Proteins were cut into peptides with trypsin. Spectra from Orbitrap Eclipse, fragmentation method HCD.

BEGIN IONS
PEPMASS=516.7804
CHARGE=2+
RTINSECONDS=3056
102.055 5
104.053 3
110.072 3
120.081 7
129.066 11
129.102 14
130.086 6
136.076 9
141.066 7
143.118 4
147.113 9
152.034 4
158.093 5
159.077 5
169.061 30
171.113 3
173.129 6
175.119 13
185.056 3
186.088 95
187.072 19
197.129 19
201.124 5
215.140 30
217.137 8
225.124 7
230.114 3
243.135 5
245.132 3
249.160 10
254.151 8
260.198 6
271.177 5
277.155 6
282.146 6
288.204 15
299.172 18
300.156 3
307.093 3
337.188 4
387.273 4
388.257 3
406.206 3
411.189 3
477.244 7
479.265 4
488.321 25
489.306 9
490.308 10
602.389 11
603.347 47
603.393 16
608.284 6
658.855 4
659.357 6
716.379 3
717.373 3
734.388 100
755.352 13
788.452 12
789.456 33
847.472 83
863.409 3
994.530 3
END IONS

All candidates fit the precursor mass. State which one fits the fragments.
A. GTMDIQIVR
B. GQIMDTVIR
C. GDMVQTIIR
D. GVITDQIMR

GQIMDTVIR (B).

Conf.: 99%
Marked peaks: 104.053 -> immonium M, 158.093 -> a2, 169.061 -> b2-NH3, 173.129 -> int(TV-CO), 175.119 -> y1, 186.088 -> b2, 201.124 -> int(TV), 217.137 -> int(IM-CO), 245.132 -> int(IM), 271.177 -> a3, 282.146 -> b3-NH3, 288.204 -> y2, 299.172 -> b3, 387.273 -> y3, 479.265 -> y8-H2O^2, 488.321 -> y4, 603.347 -> y5, 716.379 -> y6-H2O, 734.388 -> y6, 847.472 -> y7
Likely co-fragmented peptide: EIGELTQLK [z=2] - 147.113 -> y1, 243.135 -> b2, 260.198 -> y2, 300.156 -> b3, 388.257 -> y3, 489.306 -> y4, 602.389 -> y5, 788.452 -> y7